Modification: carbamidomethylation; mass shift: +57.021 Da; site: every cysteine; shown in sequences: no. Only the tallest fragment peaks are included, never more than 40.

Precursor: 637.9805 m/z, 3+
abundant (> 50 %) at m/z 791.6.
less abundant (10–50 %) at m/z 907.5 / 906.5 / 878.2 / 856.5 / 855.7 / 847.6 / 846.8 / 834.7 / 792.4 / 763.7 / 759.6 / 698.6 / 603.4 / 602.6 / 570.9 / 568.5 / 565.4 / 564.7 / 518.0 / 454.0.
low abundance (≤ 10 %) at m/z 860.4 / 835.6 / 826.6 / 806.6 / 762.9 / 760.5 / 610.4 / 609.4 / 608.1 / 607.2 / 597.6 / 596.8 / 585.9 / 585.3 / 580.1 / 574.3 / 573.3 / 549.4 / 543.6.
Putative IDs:
- SDQGEM(+15.99)LTKPFLELCK 99%
Modified residues: oxidation on M6
Molecular formula: C82H134N20O28S2
Precursor error: +4.1 ppm
Cleavages seen: 8 of 15
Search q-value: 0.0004
Labelled peaks: 549.4 -> y(4); 906.5 -> y(7); 454.0 -> y(7)++; 518.0 -> y(8)++; 568.5 -> y(9)++; 698.6 -> y(11)++; 762.9 -> y(12)++; 791.6 -> y(13)++; 855.7 -> y(14)++; 570.9 -> y(14)+++; 878.2 -> b(8); 860.4 -> b(8)-H2O; 907.5 -> y(7) 13C

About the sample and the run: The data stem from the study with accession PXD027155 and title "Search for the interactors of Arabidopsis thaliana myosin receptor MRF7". Source organism: Arabidopsis thaliana. Digestion: trypsin. How were the spectra acquired? On LTQ Orbitrap Velos, using CID. Fragment m/z values are accurate only to about 0.5.